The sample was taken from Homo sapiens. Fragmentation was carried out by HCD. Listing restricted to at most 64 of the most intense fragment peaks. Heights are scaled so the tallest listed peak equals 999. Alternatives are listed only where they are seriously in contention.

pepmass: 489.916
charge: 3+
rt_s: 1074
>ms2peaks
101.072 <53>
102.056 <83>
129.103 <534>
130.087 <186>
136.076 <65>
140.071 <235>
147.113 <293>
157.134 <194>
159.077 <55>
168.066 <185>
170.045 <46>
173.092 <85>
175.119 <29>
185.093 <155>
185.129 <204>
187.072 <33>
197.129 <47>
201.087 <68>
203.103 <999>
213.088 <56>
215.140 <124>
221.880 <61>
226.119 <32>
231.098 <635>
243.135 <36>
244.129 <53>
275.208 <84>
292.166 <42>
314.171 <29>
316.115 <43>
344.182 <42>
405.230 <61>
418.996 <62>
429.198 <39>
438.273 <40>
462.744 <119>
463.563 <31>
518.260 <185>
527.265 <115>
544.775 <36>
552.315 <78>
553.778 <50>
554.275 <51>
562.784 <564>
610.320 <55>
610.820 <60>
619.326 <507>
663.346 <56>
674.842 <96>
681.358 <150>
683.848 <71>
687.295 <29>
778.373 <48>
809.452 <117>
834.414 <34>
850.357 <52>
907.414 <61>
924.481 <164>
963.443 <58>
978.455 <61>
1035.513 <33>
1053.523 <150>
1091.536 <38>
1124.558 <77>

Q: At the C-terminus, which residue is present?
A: K, lysine.

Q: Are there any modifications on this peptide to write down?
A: None to report.

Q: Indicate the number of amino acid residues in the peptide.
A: Residue count: 12.

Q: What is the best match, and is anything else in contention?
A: TELAEDKENYKK
Certainty: 99%

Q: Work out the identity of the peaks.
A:
- 102.06: immonium E
- 129.10: y1-18
- 130.09: y1-17
- 136.08: immonium Y
- 147.11: y1
- 157.13: internal-LA-28
- 173.09: internal-AE-28
- 185.13: internal-LA
- 201.09: internal-AE
- 203.10: a2
- 213.09: b2-18
- 215.14: internal-EL-28
- 231.10: b2
- 243.14: internal-EL
- 244.13: internal-DK
- 275.21: y2
- 292.17: internal-YK
- 314.17: internal-ELA
- 316.12: internal-AED
- 344.18: b3
- 405.23: y6(2+)
- 429.20: internal-LAED
- 438.27: y3
- 462.74: y7(2+)
- 518.26: y8-18(2+)
- 527.27: y8(2+)
- 552.32: y4
- 553.78: y9-18(2+)
- 554.28: y9-17(2+)
- 562.78: y9(2+)
- 610.32: y10-18(2+)
- 610.82: y10-18(2+) isotope
- 619.33: y10(2+)
- 663.35: y5-18
- 674.84: y11-18(2+)
- 681.36: y5
- 683.85: y11(2+)
- 809.45: y6
- 924.48: y7
- 1035.51: y8-18
- 1053.52: y8
- 1124.56: y9

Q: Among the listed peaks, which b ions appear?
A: b2 and b3.

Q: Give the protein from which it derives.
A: Heat shock protein HSP 90-alpha (HSP90AA1, P07900), residues 425 to 436.

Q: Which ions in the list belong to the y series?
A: y1, y2, y3, y4, y5, y6, y7, y8, y9, y10 and y11.